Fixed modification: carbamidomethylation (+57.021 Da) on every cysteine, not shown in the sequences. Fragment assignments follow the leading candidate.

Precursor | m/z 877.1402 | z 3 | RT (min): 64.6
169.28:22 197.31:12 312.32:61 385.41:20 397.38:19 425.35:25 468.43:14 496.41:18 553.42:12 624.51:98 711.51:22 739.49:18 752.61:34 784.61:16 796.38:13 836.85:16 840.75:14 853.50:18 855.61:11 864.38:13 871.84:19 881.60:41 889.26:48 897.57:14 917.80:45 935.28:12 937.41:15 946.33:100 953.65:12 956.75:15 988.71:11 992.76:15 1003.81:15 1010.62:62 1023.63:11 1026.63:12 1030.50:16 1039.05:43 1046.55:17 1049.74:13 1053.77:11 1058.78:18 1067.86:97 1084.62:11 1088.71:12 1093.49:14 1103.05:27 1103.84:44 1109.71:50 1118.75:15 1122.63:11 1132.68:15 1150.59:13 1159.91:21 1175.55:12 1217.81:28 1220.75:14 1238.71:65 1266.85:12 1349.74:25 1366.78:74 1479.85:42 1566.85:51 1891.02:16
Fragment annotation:
y3 +PLR: 385.41
y6 +PAA: 624.51
y7 +K: 752.61
y8 +E: 881.60
y9 +E: 1010.62
y10 +V: 1109.71
y11 +E: 1238.71
y12 +Q: 1366.78
y13 +L: 1479.85
y14 +S: 1566.85
y15^2 +L: 840.75
y16^2 +P: 889.26
y17^2 +G: 917.80
y18 +G: 1891.02
y18^2: 946.33
y19^2 +W: 1039.05
y20^2 +G: 1067.86
y21^2 +A: 1103.05
y22^2 +L: 1159.91
y24^2 +VD: 1266.85
b2 +PV: 197.31
b3 +D: 312.32
b4 +L: 425.35
b5 +A: 496.41
b6 +G: 553.42
b7 +W: 739.49
b8 +G: 796.38
b9 +G: 853.50
b12 +PLS: 1150.59
b19^2: 1003.81
y11-H2O: 1220.75
y12-NH3: 1349.74
y20-H2O^2: 1058.78
b12-H2O: 1132.68
a2: 169.28
Call: PVDLAGWGGPLSLQEVEEKPAAPLR
Chance of being right: 99%
PTMs: none
Molecular formula: C119H189N31O36
Precursor mass error: +2.9 ppm
Backbone bonds with an ion: 20 of 24
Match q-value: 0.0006
Residues whose order the peaks leave open: P20-A22, P23-R25

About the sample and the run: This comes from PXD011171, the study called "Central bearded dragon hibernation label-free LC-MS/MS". The sample was taken from Pogona vitticeps. The digestion used trypsin. Mass spectrometer: Orbitrap Fusion Lumos. Fragment tolerance: 0.5 m/z.